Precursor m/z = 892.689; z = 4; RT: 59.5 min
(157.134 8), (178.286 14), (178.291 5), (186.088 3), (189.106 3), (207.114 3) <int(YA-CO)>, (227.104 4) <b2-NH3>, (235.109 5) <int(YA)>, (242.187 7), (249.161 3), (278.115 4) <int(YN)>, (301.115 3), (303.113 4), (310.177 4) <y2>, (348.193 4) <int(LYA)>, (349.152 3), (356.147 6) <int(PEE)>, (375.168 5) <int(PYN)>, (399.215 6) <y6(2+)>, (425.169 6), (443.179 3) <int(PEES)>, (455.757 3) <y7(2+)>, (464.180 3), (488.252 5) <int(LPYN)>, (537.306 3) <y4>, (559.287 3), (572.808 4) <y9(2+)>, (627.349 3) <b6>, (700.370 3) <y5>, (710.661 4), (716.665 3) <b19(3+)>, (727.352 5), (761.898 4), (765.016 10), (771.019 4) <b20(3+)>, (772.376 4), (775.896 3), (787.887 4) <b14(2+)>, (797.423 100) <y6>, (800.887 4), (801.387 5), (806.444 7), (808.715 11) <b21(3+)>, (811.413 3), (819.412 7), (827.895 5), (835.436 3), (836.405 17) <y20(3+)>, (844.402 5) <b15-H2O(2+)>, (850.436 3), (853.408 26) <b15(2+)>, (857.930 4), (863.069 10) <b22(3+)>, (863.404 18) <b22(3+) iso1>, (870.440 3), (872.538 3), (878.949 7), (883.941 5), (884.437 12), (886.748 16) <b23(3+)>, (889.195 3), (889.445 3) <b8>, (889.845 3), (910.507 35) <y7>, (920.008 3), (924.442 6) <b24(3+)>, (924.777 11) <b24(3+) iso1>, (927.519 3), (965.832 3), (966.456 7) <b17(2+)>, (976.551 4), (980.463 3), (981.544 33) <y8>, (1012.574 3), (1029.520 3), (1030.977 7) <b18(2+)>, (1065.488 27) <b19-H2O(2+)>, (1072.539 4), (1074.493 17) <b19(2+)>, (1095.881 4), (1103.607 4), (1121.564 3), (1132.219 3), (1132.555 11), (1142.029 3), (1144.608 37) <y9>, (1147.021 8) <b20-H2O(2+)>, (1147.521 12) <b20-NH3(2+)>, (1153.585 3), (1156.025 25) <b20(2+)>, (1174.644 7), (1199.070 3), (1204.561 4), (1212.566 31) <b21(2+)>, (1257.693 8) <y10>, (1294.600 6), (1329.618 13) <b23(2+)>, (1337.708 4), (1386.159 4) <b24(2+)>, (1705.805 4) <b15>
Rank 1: DKNVAVFDTAFHQTMPEESYLYALPYNLYK
ID confidence: 99%
Chemical formula: C166H239N37O49S
Intensity explained: 69%
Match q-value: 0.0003
Protein match: Acetate kinase (ackA, P0A6A5)
Protein's organism: Escherichia coli

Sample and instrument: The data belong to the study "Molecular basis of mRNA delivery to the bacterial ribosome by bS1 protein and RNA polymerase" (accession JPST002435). Taxonomy: Escherichia coli. Sample details: fraction: peptide SEC fraction 5. Digestion protease: trypsin. These are HCD spectra acquired on Orbitrap Fusion Lumos.